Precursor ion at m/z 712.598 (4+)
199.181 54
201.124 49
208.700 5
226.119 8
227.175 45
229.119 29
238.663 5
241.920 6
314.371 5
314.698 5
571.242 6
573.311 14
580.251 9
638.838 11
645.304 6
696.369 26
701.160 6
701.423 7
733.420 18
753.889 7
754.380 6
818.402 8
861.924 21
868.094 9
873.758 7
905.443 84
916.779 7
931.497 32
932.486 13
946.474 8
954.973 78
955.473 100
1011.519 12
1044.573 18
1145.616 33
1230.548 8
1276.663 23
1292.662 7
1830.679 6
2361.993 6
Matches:
* VEEANKAEENGSEALMTLDDQANKLK (0.90)
Modifications: none
Calculated monoisotopic mass: 2846.3604 Da
Intensity explained: 29%
Cleavages seen: 8 of 25
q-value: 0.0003
Source protein: Disabled homolog 2 (Dab2, P98078)
Protein positions: 182-207
Organism: Mus musculus
Observed mass: 2846.363 Da
Fragment ions: a_2 201.12; y_10 1145.62; y_8 931.50; b_2 229.12; y_11 1276.66; y_9 1044.57; y_10++ 573.31; y_11++ 638.84; b_23++ 1230.55; y_25+++ 916.78; y_24+++ 873.76; y_6 701.42

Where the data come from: Taxonomy: Mus musculus. Cleaved with trypsin. Acquired on Orbitrap Exploris 480 with HCD.